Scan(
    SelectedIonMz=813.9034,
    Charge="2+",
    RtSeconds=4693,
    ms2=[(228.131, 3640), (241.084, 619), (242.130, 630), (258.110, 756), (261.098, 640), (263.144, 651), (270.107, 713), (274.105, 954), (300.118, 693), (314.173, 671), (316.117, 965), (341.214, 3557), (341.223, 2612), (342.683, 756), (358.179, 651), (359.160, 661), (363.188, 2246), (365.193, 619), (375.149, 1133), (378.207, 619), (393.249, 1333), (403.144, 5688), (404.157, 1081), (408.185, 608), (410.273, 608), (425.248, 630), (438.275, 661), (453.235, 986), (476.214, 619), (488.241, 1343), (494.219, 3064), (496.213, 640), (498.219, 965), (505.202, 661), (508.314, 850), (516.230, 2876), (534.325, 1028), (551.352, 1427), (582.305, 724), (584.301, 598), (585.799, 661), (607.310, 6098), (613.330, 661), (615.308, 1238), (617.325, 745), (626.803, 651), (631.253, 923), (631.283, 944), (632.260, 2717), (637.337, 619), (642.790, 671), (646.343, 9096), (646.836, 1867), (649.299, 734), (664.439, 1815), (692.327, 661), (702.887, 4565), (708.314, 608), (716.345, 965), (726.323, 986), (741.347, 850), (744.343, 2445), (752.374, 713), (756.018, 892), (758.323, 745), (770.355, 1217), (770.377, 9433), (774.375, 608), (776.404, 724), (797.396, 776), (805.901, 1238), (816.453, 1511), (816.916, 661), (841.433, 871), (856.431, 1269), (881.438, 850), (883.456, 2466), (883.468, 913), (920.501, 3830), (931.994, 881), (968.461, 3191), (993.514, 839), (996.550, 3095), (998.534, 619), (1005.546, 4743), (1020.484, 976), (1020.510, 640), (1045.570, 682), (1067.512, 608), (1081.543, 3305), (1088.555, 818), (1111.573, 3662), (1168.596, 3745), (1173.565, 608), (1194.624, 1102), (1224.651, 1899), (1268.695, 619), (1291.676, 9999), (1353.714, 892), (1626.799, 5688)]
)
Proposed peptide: SGEEIDLLYLMDTK
Chance of being right: 0.99
Monoisotopic mass: 1625.7858 Da | Intensity explained: 34% | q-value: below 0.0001 | Source protein: Uncharacterized protein (Fjoh_3605, A5FDV1) | Protein's organism: Flavobacterium johnsoniae | Neutral mass: 1625.792 Da | Residues whose order the peaks leave open: S1-E3, D12-K14
Annotated peaks: [(274.105, "b3"), (363.188, "y3"), (375.149, "a4"), (403.144, "b4"), (476.214, "y4-H2O"), (494.219, "y4"), (498.219, "b5-H2O"), (516.230, "b5"), (607.310, "y5"), (631.253, "b6"), (716.345, "a7"), (726.323, "b7-H2O"), (744.343, "b7"), (752.374, "y6-H2O"), (770.377, "y6"), (883.456, "y7"), (996.550, "y8"), (1020.484, "b9"), (1111.573, "y9"), (1224.651, "y10"), (1353.714, "y11"), (1626.799, "prec")]

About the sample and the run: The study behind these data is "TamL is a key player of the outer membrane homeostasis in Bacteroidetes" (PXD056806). The sample comes from Flavobacterium johnsoniae. Sample details: medium: CYE medium. Enzyme used for proteolysis: trypsin. The data come from timsTOF Pro.